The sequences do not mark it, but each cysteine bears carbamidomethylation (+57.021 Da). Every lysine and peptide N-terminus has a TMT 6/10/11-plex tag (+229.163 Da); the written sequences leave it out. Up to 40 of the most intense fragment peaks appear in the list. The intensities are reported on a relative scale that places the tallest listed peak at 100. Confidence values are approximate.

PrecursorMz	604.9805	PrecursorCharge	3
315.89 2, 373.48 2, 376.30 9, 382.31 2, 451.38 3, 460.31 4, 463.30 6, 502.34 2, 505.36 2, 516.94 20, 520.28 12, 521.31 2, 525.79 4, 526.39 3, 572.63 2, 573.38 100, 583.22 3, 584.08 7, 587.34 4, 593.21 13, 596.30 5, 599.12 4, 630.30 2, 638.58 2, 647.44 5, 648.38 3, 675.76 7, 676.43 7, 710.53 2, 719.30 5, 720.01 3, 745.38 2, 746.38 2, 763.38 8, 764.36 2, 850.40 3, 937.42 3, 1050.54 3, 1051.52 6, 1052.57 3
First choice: QSSSSGSSIDQGSK (very high)
Modified residues: only the fixed ones | Molecular formula: C67[13C]8H127N19[15N]2O30 | Calculated monoisotopic mass: 1811.9267 Da | Explained intensity: 23% | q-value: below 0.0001 | Precursor neutral mass: 1811.920 Da
Ions assigned: 376.30 = y1 +K | 463.30 = y2 +S | 520.28 = y3 +G | 850.40 = b7 | 937.42 = b8 +S | 583.22 = b10(2+) +ID | 647.44 = b11(2+) +Q | 502.34 = y3-18 | 516.94 = b9-18(2+) or y8-18(2+) | 521.31 = y3 M+1

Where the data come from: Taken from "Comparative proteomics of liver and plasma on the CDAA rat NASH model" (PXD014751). The specimen is from Rattus norvegicus. Protease for the digest: trypsin. The spectra come from Orbitrap Fusion Lumos, and fragmentation was by CID. MS2 resolution: low (0.5 m/z tolerance).